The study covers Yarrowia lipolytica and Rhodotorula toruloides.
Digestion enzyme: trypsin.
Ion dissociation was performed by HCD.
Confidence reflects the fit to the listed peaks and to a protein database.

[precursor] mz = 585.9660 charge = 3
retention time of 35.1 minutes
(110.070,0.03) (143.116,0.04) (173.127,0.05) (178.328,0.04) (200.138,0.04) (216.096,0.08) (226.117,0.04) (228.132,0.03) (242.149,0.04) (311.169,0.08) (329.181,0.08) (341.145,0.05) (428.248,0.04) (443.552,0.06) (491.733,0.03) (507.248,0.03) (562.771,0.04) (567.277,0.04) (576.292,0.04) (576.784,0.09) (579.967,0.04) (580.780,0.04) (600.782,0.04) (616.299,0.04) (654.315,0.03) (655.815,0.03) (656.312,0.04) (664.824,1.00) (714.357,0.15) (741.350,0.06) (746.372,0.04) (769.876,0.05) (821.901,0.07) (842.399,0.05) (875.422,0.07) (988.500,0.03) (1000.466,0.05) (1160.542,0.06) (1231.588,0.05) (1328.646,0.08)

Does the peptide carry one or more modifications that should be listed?
No reportable modification.

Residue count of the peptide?
Length: 16 residues.

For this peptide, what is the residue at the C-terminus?
Lysine, written K.

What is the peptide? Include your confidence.
LSQVPAGDIEQDEARK 99%

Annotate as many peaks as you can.
746.372 y6; 875.422 y7; 988.500 y8; 1160.542 y10; 580.780 y10++; 1231.588 y11; 616.299 y11++; 1328.646 y12; 664.824 y12++; 714.357 y13++; 821.901 y15++; 329.181 b3; 428.248 b4; 655.815 y12-H2O++; 656.312 y12-NH3++; 769.876 y14-NH3++; 311.169 b3-H2O; 173.127 a2; 579.967 prec-H2O+++; 200.138 internal QV-CO; 216.096 internal SQ; 226.117 internal PAG; 228.132 internal QV; 341.145 internal PAGD

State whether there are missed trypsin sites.
The enzyme failed to cut after R15, giving a count of 1.